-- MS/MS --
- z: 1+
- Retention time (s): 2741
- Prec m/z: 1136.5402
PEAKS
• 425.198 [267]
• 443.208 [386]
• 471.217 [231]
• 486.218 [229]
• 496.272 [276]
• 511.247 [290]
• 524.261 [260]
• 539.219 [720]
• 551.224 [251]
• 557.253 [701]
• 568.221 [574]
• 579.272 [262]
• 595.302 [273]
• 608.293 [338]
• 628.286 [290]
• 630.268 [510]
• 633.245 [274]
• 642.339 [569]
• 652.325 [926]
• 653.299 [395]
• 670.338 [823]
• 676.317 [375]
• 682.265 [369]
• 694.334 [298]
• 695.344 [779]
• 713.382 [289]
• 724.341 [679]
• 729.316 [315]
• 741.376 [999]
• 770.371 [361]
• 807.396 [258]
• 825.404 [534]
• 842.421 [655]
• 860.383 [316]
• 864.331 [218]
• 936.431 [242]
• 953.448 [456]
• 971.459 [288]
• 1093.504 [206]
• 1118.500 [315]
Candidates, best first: {"EEALNLATEF": "confident, 99%"}
Modified residues: none
Formula: C50H77N11O19
Error: -6.0 ppm
Share of listed intensity explained: 50%
Protein: Microtubule-actin cross-linking factor 1, isoforms 6/7 (MACF1, O94854)
Residues: 2565-2574
Taxon: Homo sapiens
Precursor neutral mass: 1135.533 Da
Residues whose order the peaks leave open: E1-L4
Peaks accounted for:
* 443.21 = b4
* 557.25 = b5
* 642.34 = a6
* 652.33 = b6-18
* 653.30 = b6-17
* 670.34 = b6
* 676.32 = y6-18
* 694.33 = y6
* 713.38 = a7
* 724.34 = b7-17
* 741.38 = b7
* 825.40 = b8-17
* 842.42 = b8
* 953.45 = b9-18
* 971.46 = b9

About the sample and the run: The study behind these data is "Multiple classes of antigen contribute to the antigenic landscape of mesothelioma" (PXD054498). The sample was obtained from Homo sapiens. Experimental condition: material: pleural effusion cells; clinical group: epithelioid malignant pleural mesothelioma; extract: HLA class I peptides (W6/32 immunoprecipitation). The samples were not digested with a protease. The data come from Bruker Daltonics timsTOF series.